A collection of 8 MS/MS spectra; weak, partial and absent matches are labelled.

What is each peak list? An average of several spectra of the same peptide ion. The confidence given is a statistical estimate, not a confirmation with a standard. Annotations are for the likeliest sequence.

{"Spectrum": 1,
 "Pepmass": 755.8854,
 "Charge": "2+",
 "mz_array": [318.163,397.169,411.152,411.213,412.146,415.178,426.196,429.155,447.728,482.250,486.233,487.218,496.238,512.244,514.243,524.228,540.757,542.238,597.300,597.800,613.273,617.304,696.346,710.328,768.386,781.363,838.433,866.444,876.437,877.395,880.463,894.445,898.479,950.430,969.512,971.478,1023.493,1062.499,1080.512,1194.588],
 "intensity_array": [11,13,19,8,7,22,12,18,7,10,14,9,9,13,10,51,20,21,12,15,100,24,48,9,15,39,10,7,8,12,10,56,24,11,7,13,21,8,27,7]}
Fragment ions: y3 +DAL (318.163), y6 +EGI (617.304), y9 +PAI (898.479), y10 +A (969.512), b4 (429.155), b5 +I (542.238), b6 +A (613.273), b7 +P (710.328), b8 +A (781.363), b9 +I (894.445), b10 +E (1023.493), b11 +G (1080.512), y9-H2O (880.463), b4-H2O (411.152), b5-H2O (524.228), b9-H2O (876.437), b11-H2O (1062.499), a5 (514.243), a9 (866.444), PAIE internal (411.213), EGID internal (415.178)
Leading candidate: DPESIAPAIEGIDAL - confident, 99%
PTMs: none | Molecular formula: C66H107N15O25 | Theoretical neutral mass: 1509.7563 Da | Order taken from the database: D1-S4, D13-L15

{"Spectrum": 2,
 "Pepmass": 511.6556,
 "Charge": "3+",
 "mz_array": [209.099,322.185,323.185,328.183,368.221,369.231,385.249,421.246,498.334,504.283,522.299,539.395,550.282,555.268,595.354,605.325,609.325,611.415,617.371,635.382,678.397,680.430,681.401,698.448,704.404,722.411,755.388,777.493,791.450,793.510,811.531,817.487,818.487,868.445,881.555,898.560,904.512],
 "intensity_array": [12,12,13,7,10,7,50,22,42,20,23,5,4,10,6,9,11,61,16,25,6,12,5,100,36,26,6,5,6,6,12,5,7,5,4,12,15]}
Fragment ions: y3 +PLR (385.249), y4 +L (498.334), y5 +I (611.415), y6 +S (698.448), y7 +L (811.531), y8 +S (898.560), b2 +AH (209.099), b3 +L (322.185), b4 +V (421.246), b5 +T (522.299), b6 +L (635.382), b7 +S (722.411), y3-NH3 (368.221), y6-H2O (680.430), y7-H2O (793.510), b5-H2O (504.283), b6-H2O (617.371), b7-H2O (704.404), b8-H2O (817.487), b9-H2O (904.512)
Leading candidate: AHLVTLSLSILPLR - confident, 99%
PTMs: none | Molecular formula: C71H125N19O18 | Theoretical neutral mass: 1531.9450 Da | Order taken from the database: A1-H2, P12-R14

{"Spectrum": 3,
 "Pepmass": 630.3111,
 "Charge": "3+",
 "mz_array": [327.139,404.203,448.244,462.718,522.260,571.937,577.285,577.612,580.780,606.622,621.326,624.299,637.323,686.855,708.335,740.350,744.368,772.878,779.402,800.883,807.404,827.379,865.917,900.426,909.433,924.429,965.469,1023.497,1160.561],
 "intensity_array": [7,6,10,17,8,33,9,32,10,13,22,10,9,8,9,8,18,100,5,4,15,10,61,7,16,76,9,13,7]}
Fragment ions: y4 (448.244), y5 +E (577.285), y6 +Y (740.350), y7 +S (827.379), y8 +P (924.429), y8 2+ (462.718), y9 +V (1023.497), y10 +H (1160.561), y10 2+ (580.780), y11 2+ +I (637.323), y12 2+ +V (686.855), y13 2+ +D (744.368), y14 2+ +G (772.878), y15 2+ +W (865.917), y15 3+ (577.612), y16 2+ +S (909.433), y16 3+ (606.622), b9 (965.469), y16-H2O 2+ (900.426), b3-H2O (327.139), precursor-H2O 3+ (624.299)
Leading candidate: ASWGDVIHVPSYESVSR - confident, 99%
PTMs: none | Molecular formula: C84H125N23O27 | Theoretical neutral mass: 1887.9115 Da | Order taken from the database: S14-R17

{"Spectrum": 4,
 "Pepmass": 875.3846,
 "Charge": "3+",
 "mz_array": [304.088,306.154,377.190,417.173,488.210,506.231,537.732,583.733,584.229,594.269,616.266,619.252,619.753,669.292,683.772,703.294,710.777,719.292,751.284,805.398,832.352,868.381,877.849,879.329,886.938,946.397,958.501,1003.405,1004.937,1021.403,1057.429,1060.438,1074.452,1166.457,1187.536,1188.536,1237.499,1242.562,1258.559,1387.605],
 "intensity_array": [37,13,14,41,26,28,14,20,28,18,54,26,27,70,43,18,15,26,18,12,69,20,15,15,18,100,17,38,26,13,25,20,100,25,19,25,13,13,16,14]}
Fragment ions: y2 +MR (306.154), y3 +A (377.190), y4 +E (506.231), y5 +Y (669.292), y7 +NY (946.397), y8 +Q (1074.452), y8 2+ (537.732), y9 +L (1187.536), y9 2+ (594.269), y10 +A (1258.559), y11 +E (1387.605), y14 2+ +NYA (868.381), y17 2+ +SEG (1004.937), b3 +DGM (304.088), b4 +L (417.173), b5 +A (488.210), b6 +Q (616.266), b7 +S (703.294), b8 +E (832.352), b10 +GN (1003.405), b11 +Y (1166.457), b12 +A (1237.499), y8-NH3 (1057.429), y18-NH3 2+ (1060.438), y9 iso1 (1188.536)
Leading candidate: DGMLAQSEGNYAEALQNYYEAMR - confident, 99%
PTMs: none | Molecular formula: C111H166N30O40S2 | Theoretical neutral mass: 2623.1319 Da | Protein's organism: Zea mays | Order taken from the database: D1-M3, N17-Y18, M22-R23

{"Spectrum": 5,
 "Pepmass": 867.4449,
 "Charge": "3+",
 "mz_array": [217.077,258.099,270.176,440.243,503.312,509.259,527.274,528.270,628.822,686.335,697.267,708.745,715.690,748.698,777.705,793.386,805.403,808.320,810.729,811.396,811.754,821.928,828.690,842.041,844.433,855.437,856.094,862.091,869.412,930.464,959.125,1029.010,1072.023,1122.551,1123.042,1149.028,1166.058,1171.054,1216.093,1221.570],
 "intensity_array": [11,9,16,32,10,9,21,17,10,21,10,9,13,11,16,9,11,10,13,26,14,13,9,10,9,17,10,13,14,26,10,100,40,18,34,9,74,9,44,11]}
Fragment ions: y5 (503.312), y11 2+ (628.822), y20 2+ (1072.023), y21 2+ +T (1122.551), y22 2+ +S (1166.058), y22 3+ (777.705), y23 3+ +V (810.729), b3 +AVV (270.176), b5-H2O (440.243), b6-H2O (527.274), y21 2+ iso1 (1123.042)
Leading candidate: AVVSTSPTSEGNTIIDPYHQLSGVK - possible, 60%

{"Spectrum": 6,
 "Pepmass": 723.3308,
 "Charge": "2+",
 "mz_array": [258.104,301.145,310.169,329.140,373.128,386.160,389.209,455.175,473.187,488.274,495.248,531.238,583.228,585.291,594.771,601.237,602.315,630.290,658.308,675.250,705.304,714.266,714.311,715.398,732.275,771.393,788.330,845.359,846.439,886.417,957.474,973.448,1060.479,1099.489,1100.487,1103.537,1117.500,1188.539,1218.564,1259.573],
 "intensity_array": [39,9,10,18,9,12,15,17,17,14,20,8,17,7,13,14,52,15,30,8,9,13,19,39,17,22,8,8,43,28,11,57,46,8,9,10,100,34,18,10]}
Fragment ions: y2 +YK (310.169), y4 +NA (495.248), y5 +Y (658.308), y6 +L (771.393), y7 +D (886.417), y8 +S (973.448), y9 +S (1060.479), y10 +G (1117.500), y11 +A (1188.539), y11 2+ (594.771), y12 +A (1259.573), y12 2+ (630.290), b3 +ADA (258.104), b4 +A (329.140), b5 +G (386.160), b6 +S (473.187), b8 +SD (675.250), b9 +L (788.330), y10-H2O (1099.489), a4 (301.145), precursor-H2O 2+ (714.311), y10-H2O iso1 (1100.487)
Leading candidate: ADAAGSSDLYNAYK - confident, 99%
PTMs: none | Molecular formula: C62H92N16O24 | Theoretical neutral mass: 1444.6470 Da | Order taken from the database: A1-D2, N11-A12, Y13-K14

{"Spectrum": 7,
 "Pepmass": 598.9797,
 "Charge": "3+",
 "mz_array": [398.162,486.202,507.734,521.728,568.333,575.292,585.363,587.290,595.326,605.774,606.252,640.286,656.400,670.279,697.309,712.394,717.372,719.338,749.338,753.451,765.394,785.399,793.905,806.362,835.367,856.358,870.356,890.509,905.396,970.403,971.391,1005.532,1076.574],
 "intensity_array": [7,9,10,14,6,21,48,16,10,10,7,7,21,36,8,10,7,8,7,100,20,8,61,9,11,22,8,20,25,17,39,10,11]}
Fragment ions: y5 (585.363), y6 +A (656.400), y7 +P (753.451), y8 +H (890.509), y9 +D (1005.532), y10 +A (1076.574), y11 2+ +L (595.326), y14 2+ +PNE (765.394), y15 2+ +G (793.905), y16 3+ +H (575.292), b6 (606.252), b7 +L (719.338), b9 +AD (905.396), b10 2+ +H (521.728), b12 2+ +PA (605.774), y5-NH3 (568.333), y15-NH3 2+ (785.399), GPNE internal (398.162), PNELAD internal (640.286)
Leading candidate: AHGPNELADHPAPSLLR - confident, 99%
PTMs: none | Molecular formula: C78H123N25O24 | Theoretical neutral mass: 1793.9173 Da | Order taken from the database: P4-E6, P13-R17

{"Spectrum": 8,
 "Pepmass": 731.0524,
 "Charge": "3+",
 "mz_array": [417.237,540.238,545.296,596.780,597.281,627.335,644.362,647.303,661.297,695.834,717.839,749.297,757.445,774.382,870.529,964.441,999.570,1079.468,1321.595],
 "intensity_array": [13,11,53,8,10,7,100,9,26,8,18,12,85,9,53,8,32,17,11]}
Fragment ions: y3 +EIR (417.237), y4 +Q (545.296), y5 +V (644.362), y6 +L (757.445), y7 +L (870.529), y8 +E (999.570), b10 (964.441), b11 +D (1079.468), b11 2+ (540.238), b12 2+ +L (596.780), b13 +E (1321.595), b13 2+ (661.297), b14 2+ +L (717.839), b15 2+ +L (774.382), y5-NH3 (627.335), b12 2+ iso1 (597.281)
Leading candidate: AMKPGGTSYADLELLVQEIR - probable, 90%
PTMs: none | Molecular formula: C96H159N25O31S | Theoretical neutral mass: 2190.1355 Da | Order taken from the database: A1-A10, E18-R20

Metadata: The sample derives from Zea mays. Frag. method: CID.